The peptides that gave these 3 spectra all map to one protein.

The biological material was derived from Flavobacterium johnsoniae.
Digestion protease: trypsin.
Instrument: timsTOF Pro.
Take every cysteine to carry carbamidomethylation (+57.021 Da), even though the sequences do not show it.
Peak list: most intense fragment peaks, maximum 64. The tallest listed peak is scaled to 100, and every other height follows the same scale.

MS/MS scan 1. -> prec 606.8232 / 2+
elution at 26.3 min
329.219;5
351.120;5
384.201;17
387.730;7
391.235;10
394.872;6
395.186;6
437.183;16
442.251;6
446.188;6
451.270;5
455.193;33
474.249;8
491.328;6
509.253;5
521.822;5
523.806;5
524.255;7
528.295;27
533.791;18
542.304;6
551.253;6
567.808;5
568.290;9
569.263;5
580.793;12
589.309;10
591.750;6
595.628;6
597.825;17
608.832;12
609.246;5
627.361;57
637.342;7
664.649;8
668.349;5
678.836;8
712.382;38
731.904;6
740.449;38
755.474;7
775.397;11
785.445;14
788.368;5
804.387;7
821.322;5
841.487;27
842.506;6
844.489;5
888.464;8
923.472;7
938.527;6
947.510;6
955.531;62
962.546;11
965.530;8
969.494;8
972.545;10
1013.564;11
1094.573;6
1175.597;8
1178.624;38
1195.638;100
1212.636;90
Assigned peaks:
391.235 y(3) +FPK
528.295 y(4) +H
627.361 y(5) +V
740.449 y(6) +I
841.487 y(7) +T
955.531 y(8) +N
542.304 y(9)++ +Q
969.494 b(8)
938.527 y(8)-NH3
533.791 y(9)-NH3++
455.193 b(4)-H2O
569.263 b(5)-NH3
804.387 b(7)-H2O
597.825 precursor-H2O++
1212.636 precursor
384.201 int(VHF)
451.270 int(TIVH)
Possible peptides:
  EQNTIVHFPK [0.99]

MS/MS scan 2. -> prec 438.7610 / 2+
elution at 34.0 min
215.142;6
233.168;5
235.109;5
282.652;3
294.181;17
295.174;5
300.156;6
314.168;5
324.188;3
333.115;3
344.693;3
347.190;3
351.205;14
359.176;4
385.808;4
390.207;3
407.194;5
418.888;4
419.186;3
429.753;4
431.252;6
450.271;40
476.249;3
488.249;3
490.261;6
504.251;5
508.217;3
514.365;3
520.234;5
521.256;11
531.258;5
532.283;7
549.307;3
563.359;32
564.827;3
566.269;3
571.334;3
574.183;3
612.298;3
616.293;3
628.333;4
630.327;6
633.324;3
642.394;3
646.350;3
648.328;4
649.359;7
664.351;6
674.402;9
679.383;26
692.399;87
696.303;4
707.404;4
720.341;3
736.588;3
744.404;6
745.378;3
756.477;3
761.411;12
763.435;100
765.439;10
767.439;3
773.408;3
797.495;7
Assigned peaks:
294.181 y(2) +FK
351.205 y(3) +G
450.271 y(4) +V
563.359 y(5) +I
692.399 y(6) +E
763.435 y(7) +A
314.168 b(3) +LAE
429.753 precursor-H2O++
Possible peptides:
  LAEIVGFK [0.99]

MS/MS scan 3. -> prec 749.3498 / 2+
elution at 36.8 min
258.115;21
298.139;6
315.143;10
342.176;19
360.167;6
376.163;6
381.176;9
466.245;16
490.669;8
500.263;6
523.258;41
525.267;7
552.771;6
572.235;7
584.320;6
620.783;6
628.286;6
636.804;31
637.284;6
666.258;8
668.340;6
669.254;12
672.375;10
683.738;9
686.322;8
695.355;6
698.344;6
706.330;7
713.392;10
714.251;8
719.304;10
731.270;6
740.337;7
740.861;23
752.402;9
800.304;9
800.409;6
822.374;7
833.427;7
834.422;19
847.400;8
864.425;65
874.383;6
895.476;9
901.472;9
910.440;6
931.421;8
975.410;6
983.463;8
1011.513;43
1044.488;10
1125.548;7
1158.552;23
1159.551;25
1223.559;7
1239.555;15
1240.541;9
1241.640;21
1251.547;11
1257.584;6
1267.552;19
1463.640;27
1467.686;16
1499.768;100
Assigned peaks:
466.245 y(3) +QYR
523.258 y(4) +G
864.425 y(7) +NNL
1011.513 y(8) +F
1125.548 y(9) +N
620.783 y(10)++ +D
847.400 y(7)-NH3
1223.559 y(10)-NH3
731.270 b(6)-NH3
740.337 precursor-H2O++
342.176 int(NNL)
376.163 int(NFN)
Possible peptides:
  AWDNFNNLGQYR [0.99]

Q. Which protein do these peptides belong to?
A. Uncharacterized protein (Fjoh_1153, A5FKT6).

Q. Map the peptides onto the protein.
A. EQNTIVHFPK (91-100), LAEIVGFK (109-116), AWDNFNNLGQYR (150-161).

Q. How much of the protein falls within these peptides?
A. 30 of the 566 residues, or 5%.